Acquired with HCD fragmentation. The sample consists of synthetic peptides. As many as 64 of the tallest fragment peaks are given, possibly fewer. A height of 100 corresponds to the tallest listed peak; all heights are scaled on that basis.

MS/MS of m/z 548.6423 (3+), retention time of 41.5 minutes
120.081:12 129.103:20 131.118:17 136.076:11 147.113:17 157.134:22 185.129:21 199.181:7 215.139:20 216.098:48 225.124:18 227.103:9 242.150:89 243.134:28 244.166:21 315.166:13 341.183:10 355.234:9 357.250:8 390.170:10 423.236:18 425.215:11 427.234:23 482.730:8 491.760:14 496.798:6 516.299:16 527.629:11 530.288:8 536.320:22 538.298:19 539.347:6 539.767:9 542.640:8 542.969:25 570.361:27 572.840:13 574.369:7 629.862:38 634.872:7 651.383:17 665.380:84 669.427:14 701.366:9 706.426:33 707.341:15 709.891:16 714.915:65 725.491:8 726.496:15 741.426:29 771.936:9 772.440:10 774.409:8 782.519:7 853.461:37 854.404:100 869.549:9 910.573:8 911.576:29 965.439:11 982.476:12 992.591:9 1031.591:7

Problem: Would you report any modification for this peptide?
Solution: Nope.

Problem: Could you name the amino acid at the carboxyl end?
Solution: Lysine, i.e. K.

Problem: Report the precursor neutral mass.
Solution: First m/z − 1.00728, then × 3: 1642.905 Da.

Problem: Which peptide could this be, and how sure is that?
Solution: TNVANLSDAALWKIK (almost certain)

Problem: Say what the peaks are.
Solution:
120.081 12 ?
129.103 20 y1-H2O
131.118 17 ?
136.076 11 ?
147.113 17 y1
157.134 22 ?
185.129 21 ?
199.181 7 ?
215.139 20 ?
216.098 48 b2
225.124 18 ?
227.103 9 ?
242.150 89 ?
243.134 28 ?
244.166 21 ?
315.166 13 b3
341.183 10 ?
355.234 9 ?
357.250 8 ?
390.170 10 ?
423.236 18 ?
425.215 11 ?
427.234 23 ?
482.730 8 ?
491.760 14 ?
496.798 6 ?
516.299 16 y9++
527.629 11 ?
530.288 8 ?
536.320 22 ?
538.298 19 ?
539.347 6 ?
539.767 9 ?
542.640 8 precursor-H2O+++
542.969 25 precursor-NH3+++
570.361 27 ?
572.840 13 y10++
574.369 7 y4
629.862 38 y11++
634.872 7 ?
651.383 17 ?
665.380 84 y12++
669.427 14 ?
701.366 9 ?
706.426 33 ?
707.341 15 ?
709.891 16 ?
714.915 65 y13++
725.491 8 ?
726.496 15 ?
741.426 29 ?
771.936 9 y14++
772.440 10 y14++ isotope
774.409 8 ?
782.519 7 ?
853.461 37 ?
854.404 100 ?
869.549 9 ?
910.573 8 ?
911.576 29 ?
965.439 11 ?
982.476 12 ?
992.591 9 ?
1031.591 7 y9

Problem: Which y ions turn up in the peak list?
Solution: y1, y4, y9, y10, y11, y12, y13 and y14.

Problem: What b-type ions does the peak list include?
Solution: b2 and b3.

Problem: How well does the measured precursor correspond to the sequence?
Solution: m/z (calc) = 548.6420; error = +0.5 ppm.